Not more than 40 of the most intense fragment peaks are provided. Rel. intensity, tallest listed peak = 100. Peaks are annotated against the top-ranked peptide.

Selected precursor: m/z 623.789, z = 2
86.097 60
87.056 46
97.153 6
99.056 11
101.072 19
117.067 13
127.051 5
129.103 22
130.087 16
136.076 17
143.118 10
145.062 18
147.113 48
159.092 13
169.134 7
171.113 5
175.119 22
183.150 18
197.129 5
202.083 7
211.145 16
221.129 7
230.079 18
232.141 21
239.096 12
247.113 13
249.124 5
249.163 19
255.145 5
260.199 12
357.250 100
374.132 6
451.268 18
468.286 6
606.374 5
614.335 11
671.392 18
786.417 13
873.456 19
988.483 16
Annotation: 357.250 is y3; 86.097 is L/I immonium; 147.113 is y1; 87.056 is N immonium; 129.103 is y1-H2O; 873.456 is y7; 101.072 is Q immonium; 230.079 is internal ND; 145.062 is b2; 671.392 is y5; 183.150 is internal PL-CO; 988.483 is y8; 211.145 is internal PL; 130.087 is y1-NH3; 786.417 is y6; 117.067 is a2; 159.092 is W immonium; 260.199 is y2; 202.083 is internal SN; 468.286 is y4-NH3; 374.132 is b4; 127.051 is b2-H2O
Top candidate: GSNDSDWQPLK - 99%
Molecular formula: C53H79N15O20; Monoisotopic mass: 1245.5626 Da; Source protein: Linocin_M18 bacteriocin protein (Pden_4015, A1B987); Location: 95-105; Taxon: Paracoccus denitrificans

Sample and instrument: This one is from Paracoccus denitrificans PD1222. Sample details: strain: PD1222; material: cells; time: mid-exponential phase; extract: SDS lysate, tryptic peptides (SP3). Digestion of the proteins employed trypsin. Recorded on Q Exactive.